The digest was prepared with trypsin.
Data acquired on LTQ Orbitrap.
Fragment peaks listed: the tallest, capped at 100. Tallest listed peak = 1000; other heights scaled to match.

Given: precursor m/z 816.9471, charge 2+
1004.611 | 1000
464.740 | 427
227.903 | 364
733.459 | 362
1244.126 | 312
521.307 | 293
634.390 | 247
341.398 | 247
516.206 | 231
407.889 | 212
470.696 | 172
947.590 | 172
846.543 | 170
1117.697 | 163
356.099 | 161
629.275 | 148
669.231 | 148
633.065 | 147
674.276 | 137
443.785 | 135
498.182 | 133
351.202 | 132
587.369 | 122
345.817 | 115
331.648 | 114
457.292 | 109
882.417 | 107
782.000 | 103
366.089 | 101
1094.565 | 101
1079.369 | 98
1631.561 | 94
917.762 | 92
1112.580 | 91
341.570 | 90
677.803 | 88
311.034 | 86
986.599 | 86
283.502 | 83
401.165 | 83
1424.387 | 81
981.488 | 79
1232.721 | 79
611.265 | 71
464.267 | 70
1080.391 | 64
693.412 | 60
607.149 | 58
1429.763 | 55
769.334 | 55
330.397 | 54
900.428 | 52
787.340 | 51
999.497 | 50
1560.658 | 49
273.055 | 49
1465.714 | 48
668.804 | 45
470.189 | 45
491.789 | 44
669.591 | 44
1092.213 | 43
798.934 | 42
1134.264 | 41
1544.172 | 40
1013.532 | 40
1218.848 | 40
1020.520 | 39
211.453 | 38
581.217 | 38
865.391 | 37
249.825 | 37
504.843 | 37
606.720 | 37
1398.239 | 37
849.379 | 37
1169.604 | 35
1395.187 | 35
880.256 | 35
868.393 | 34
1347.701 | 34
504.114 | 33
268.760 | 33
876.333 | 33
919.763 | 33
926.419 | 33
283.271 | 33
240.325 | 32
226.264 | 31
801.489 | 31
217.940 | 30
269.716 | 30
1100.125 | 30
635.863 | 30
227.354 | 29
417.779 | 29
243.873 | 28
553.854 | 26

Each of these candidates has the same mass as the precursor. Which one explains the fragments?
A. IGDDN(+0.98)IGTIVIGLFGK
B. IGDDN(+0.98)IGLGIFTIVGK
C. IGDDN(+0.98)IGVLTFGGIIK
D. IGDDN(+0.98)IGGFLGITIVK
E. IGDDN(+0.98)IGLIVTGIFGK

Answer: A, IGDDN(+0.98)IGTIVIGLFGK.

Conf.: firm, 99%
Interpreted peaks: y10+ 1004.611, y7+ 733.459, y5+ 521.307, y6+ 634.390, y9+ 947.590, y8+ 846.543, y11+ 1117.697, b6+ 629.275, b5-H2O+ 498.182, y3+ 351.202, b9-H2O+ 882.417, b11-H2O+ 1094.565, b11+ 1112.580, y10-H2O+ 986.599, b4+ 401.165, b10-H2O+ 981.488, y12+ 1232.721, b6-H2O+ 611.265, b14+ 1429.763, b8-H2O+ 769.334, b9+ 900.428, b8+ 787.340, b10+ 999.497, b12+ 1169.604